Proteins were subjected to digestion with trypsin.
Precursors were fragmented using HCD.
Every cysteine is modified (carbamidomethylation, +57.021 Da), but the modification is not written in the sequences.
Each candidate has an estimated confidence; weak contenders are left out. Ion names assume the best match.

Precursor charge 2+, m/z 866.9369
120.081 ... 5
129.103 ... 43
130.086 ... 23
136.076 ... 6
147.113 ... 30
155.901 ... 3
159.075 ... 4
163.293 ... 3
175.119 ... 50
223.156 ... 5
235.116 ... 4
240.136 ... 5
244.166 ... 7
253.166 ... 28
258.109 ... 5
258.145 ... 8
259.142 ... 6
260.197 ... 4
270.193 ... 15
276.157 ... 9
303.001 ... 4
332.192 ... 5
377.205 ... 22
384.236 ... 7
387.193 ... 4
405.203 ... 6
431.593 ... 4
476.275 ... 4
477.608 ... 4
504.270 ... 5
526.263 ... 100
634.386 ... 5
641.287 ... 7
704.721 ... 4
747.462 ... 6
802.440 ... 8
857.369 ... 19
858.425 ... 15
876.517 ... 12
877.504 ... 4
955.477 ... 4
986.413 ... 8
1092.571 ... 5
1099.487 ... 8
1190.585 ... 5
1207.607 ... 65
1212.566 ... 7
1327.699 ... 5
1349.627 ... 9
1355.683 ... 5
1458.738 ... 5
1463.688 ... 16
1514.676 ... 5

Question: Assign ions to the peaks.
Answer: 175.119 y_1 +R, 526.263 y_4 +SYT, 641.287 y_5 +D, 857.369 y_7 +SE, 986.413 y_8 +E, 1099.487 y_9 +L, 1212.566 y_10 +L, 1349.627 y_11 +H, 1463.688 y_12 +N, 270.193 b_2 +LR, 384.236 b_3 +N, 634.386 b_5 +HL, 747.462 b_6 +L, 876.517 b_7 +E, 1092.571 b_9 +SE, 1207.607 b_10 +D, 259.142 y_2-NH3, 253.166 b_2-NH3, 504.270 b_4-NH3, 1190.585 b_10-NH3, 858.425 prec-NH3^2, 136.076 Imm-Y

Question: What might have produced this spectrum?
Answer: LRNHLLESEDSYTR [99%]

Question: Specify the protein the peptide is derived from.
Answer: Thyroid receptor-interacting protein 11 (TRIP11, Q15643), residues 1584 to 1597.

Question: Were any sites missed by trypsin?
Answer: Number missed: 1, directly after R2.

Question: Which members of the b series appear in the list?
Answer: b2, b3, b5, b6, b7, b9 and b10.